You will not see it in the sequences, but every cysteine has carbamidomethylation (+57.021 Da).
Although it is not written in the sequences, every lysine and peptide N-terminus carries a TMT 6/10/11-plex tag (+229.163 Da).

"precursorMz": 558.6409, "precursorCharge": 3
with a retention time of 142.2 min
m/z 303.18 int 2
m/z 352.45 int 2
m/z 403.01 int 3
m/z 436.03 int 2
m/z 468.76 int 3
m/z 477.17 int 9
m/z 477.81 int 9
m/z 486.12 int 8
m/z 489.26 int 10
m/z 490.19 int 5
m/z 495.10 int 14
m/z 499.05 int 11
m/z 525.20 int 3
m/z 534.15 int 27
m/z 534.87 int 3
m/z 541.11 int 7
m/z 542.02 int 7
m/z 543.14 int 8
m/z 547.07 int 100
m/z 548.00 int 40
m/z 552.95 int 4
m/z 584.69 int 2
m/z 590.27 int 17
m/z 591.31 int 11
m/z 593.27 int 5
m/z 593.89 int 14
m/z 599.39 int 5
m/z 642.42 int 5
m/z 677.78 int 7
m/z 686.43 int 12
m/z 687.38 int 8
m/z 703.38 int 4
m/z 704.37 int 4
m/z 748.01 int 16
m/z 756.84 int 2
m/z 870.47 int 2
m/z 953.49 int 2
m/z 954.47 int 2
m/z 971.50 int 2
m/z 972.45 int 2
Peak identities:
303.18 y2 +QR
489.26 y3 +W
590.27 y4 +T
703.38 y5 +I
403.01 y6^2+ +T
495.10 y8^2+ +PS
870.47 b6
436.03 b6^2+
971.50 b7 +T
593.27 b9^2+ +IT
953.49 b7-18
477.17 b7-18^2+
686.43 b4 or b10^2+
Shortlist:
1) LDIDPSTITWQR (99%)
Modifications: only the fixed ones
Elemental formula: C72[13C]4H121N18[15N]O23
Calculated monoisotopic mass: 1672.8987 Da
Precursor mass error: +1.3 ppm
Share of listed intensity explained: 21%
Backbone bonds with an ion: 6 of 11
Observed mass: 1672.901 Da

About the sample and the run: Sample organism: Homo sapiens. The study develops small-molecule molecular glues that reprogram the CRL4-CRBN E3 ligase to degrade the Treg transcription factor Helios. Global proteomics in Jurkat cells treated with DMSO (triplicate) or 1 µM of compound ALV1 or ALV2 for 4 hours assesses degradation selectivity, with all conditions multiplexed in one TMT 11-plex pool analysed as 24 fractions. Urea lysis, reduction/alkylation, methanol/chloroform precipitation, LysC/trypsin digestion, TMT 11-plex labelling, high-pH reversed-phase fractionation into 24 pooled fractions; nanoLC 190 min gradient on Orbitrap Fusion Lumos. Experimental condition: run type: fraction series; strain: Jurkat; material: cells; health: T-cell acute lymphoblastic leukemia cell line; time: 4 hours; tmt channels: vehicle (DMSO) x3, ALV1 1 µM, ALV2 1 µM; fraction: 5. Protein cleavage by trypsin. These are CID spectra acquired on Orbitrap Fusion Lumos. MS2 resolution: low (0.5 m/z tolerance).